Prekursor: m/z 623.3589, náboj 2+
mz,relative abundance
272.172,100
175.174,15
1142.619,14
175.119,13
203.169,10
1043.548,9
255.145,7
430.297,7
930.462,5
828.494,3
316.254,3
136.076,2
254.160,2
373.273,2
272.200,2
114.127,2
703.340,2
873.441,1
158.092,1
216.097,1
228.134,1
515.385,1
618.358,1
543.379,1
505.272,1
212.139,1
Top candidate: (me2+4)-AVLGGLSQTDPR [90%]
Mods: a deuterated dimethyl label on the N-terminus
Molecular formula: C53H88[2H]4N16O18
Error: +0.5 ppm
Matched intensity: 94%
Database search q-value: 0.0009
Protein: Protein phosphatase PTC7 homolog (Pptc7, Q6NVE9)
Protein's organism: Mus musculus
Observed mass: 1244.703 Da
Ions assigned: y1-17 = 158.092 | y1 = 175.119 | a2 = 175.174 | b2 = 203.169 | internal SQ = 216.097 | internal LGG = 228.134 | y2-18 = 254.160 | y2-17 = 255.145 | y2 = 272.172 | b3 = 316.254 | b4 = 373.273 | b5 = 430.297 | a6 = 515.385 | b6 = 543.379 | y6 = 703.340 | y8 = 873.441 | y9 = 930.462 | y10 = 1043.548 | y11 = 1142.619

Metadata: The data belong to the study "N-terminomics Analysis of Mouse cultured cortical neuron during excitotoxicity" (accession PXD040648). The sample was sourced from Mus musculus. The sample: strain: C57BL/6; material: primary cortical neurons (embryonic, 7 days in vitro); medium: neurobasal medium with B27; extract: N-terminal peptide enrichment (TAILS); fraction: fraction 1. The proteins were cleaved with trypsin. The instrument was LTQ Orbitrap, and the fragmentation method was HCD.